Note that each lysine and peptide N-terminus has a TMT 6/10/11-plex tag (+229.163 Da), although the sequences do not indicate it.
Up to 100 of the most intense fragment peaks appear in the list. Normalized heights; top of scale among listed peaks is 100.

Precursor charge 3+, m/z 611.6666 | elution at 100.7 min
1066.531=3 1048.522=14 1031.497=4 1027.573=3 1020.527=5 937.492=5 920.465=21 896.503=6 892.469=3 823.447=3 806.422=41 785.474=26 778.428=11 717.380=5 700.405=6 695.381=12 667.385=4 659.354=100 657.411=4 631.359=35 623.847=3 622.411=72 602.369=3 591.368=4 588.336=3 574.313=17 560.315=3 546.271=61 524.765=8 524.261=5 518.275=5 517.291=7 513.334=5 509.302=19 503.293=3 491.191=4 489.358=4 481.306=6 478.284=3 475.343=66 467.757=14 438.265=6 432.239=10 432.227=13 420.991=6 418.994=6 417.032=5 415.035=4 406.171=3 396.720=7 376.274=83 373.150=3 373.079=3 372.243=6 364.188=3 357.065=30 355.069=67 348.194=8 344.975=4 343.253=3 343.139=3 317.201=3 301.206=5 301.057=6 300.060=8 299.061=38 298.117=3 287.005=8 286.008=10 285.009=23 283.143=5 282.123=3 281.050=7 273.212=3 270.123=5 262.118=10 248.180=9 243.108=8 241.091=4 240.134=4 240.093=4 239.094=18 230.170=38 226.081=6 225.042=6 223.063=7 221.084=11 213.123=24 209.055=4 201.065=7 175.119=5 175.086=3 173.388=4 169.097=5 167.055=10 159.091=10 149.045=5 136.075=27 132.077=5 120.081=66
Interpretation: SDNLFNQYFVK
Conf.: 0.99
Formula: C80[13C]8H131N17[15N]2O23; Calculated monoisotopic mass: 1831.9874 Da; Share of listed intensity explained: 55%; Cleavages seen: 10 of 10; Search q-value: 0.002; Species: Drosophila melanogaster; Measured neutral mass: 1831.978 Da; Stretches of unproven order: none
Assignments: 376.274 y1, 475.343 y2, 622.411 y3, 785.474 y4, 1027.573 y6, 317.201 b1, 432.227 b2, 546.271 b3, 659.354 b4, 806.422 b5, 920.465 b6, 1048.522 b7, 896.503 y5-17, 1031.497 b7-17, 518.275 a3, 631.359 a4, 778.428 a5, 892.469 a6, 1020.527 a7, 243.108 NQ internal, 262.118 FN internal, 406.171 NQY internal, 120.081 immonium F, 136.075 immonium Y, 230.170 tag ion

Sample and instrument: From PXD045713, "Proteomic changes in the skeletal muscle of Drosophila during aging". The sample analysed here came from Drosophila melanogaster. The digesting enzyme was trypsin. Spectra were acquired by HCD fragmentation; the instrument was Orbitrap Fusion.